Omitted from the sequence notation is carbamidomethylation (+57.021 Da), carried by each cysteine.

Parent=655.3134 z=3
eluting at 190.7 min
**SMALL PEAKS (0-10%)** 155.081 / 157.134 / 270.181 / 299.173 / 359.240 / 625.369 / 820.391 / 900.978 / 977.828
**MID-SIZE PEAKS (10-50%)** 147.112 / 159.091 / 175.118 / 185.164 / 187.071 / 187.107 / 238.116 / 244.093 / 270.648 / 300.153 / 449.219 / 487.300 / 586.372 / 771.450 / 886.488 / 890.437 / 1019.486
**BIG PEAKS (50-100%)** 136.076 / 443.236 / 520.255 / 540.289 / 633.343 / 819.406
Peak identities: 147.112 -> y1+, 159.091 -> immonium W, 187.071 -> b2+, 300.153 -> b3+, 449.219 -> y4+, 520.255 -> y5+, 633.343 -> y6+, 819.406 -> y8+, 890.437 -> y9+, 1019.486 -> y10+
Ranking:
1) ADLFWGTGPEAGELAGNMK (confidence 99%)
Modifications: none; Calculated mass: 1962.9146 Da; Precursor error: +1.9 ppm; Share of listed intensity explained: 38%; Bond coverage: 9 of 18; Protein: Membrane-bound lytic murein transglycosylase A (PP_4971, Q88D56); Neutral mass: 1962.918 Da; Order not fixed by the main ion series: A1-D2, F4-P9, G12-E13, G16-M18

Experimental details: Sample origin: Pseudomonas putida KT2440. Conditions of this sample: strain: PaW85 (KT2440 isogenic); material: whole cells; genotype: rluA deletion; medium: M9 glucose + casamino acids; time: mid-log phase. Digestion protease: trypsin. Acquired on LTQ Orbitrap XL.